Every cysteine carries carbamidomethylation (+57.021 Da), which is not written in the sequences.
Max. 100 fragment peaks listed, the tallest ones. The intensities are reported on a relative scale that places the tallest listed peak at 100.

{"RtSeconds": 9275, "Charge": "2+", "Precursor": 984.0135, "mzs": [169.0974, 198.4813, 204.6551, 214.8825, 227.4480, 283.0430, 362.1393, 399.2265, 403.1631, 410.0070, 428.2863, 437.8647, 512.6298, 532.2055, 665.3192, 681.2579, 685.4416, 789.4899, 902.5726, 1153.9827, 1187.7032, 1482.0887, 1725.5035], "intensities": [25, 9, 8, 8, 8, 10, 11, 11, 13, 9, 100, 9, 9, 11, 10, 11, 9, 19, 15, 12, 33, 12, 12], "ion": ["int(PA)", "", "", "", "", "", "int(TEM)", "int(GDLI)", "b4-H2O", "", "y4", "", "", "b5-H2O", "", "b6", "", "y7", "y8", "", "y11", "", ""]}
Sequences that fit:
1) DGFTEMVGDLIFTIPAIK, probability 90%
Modifications: none | Formula: C91H143N19O27S | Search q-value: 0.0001 | Neutral mass: 1966.012 Da | Order not fixed by the main ion series: D1-M6, G8-L10, F12-I14, P15-K18

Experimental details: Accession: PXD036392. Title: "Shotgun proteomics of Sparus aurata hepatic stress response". Taxonomy: Sparus aurata. Recorded for this sample: material: liver; trial: net handling; time: 45 days. Peptides were produced with trypsin as the protease. These spectra were measured on Q Exactive.